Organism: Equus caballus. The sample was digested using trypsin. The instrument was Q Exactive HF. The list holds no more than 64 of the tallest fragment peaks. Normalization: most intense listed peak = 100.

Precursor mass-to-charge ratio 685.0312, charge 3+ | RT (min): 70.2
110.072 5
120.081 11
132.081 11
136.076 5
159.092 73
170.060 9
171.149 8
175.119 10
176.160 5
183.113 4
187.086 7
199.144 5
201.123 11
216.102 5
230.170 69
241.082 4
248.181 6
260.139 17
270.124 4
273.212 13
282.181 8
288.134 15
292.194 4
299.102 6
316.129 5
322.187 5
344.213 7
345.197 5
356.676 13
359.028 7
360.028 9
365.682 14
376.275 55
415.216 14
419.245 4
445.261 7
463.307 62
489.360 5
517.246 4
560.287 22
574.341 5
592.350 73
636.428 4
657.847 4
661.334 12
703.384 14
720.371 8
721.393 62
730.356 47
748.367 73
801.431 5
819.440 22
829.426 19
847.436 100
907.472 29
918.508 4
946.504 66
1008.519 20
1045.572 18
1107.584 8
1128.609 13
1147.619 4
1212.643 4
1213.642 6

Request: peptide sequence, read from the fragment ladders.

Given a precursor m/z of 685.0312 and a charge of 3+, the neutral mass equals 2052.072 Da.

y ions read from the C-terminal end; the starting point is water plus a proton (19.018):
y1 376.275: +357.257 = K(+229.16)
y2 463.307: +87.032 = S
y3 592.350: +129.043 = E
y4 721.393: +129.043 = E
y5 907.472: +186.079 = W
y6 1008.519: +101.047 = T
y7 1107.584: +99.065 = V
From: last y ion; to: whole peptide (MH+); difference: 945.50 = an unassigned stretch

b series, read from the N-terminus, starting from a proton (1.007):
b1 344.213: +343.206 = N with the terminal +229.16
b2 445.261: +101.048 = T
b3 560.287: +115.026 = D
b4 661.334: +101.047 = T
b5 748.367: +87.033 = S
b6 847.436: +99.069 = V
b7 946.504: +99.068 = V
b8 1045.572: +99.068 = V

Peptide matched to the spectrum: (+229.16)-NTDTSVVVTWEESK(+229.16), computed mass 2052.078 Da.

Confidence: 0.99
Matched peaks: [(847.436, "b6+"), (748.367, "b5+"), (592.350, "y3+"), (159.092, "W immonium"), (230.170, "cleaved tag"), (946.504, "b7+"), (463.307, "y2+"), (721.393, "y4+"), (376.275, "y1+"), (730.356, "b5-H2O+"), (907.472, "y5+"), (560.287, "b3+"), (819.440, "a6+"), (1008.519, "y6+"), (829.426, "b6-H2O+"), (1045.572, "b8+"), (260.139, "int. TW-CO"), (288.134, "int. TW"), (703.384, "y4-H2O+"), (1128.609, "b9-H2O+"), (661.334, "b4+"), (201.123, "int. VT"), (171.149, "int. VV-CO"), (720.371, "a5+"), (1107.584, "y7+"), (344.213, "b1+"), (445.261, "b2+"), (574.341, "y3-H2O+"), (316.129, "int. WE"), (199.144, "int. VV"), (183.113, "int. VT-H2O"), (918.508, "a7+"), (270.124, "int. TW-H2O")]